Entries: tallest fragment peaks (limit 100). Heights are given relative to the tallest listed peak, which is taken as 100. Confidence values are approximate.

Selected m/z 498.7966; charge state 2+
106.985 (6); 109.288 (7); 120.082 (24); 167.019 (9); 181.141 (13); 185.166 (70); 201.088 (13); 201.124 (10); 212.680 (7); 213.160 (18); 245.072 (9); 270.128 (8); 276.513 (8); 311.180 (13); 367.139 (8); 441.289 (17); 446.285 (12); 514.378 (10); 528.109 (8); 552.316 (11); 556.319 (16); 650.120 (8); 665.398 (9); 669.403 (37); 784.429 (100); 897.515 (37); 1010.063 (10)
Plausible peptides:
1. VLDLDLFR(+6.02): almost certain, 99%
Calculated monoisotopic mass: 995.5747 Da
Error: +3.9 ppm
Observed mass: 995.579 Da
What each peak is: 784.429 y6, 185.166 a2, 669.403 y5, 897.515 y7, 120.082 imm F, 213.160 b2, 441.289 y3, 556.319 y4, 311.180 y2-NH3, 181.141 y1

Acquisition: In terms of species, the sample is from Homo sapiens. Sample conditions: strain: SNU-16; material: cells; health: stomach cancer; fraction: fraction 6. Cleaved with trypsin. Instrument used: Q Exactive. Fragmentation used: HCD.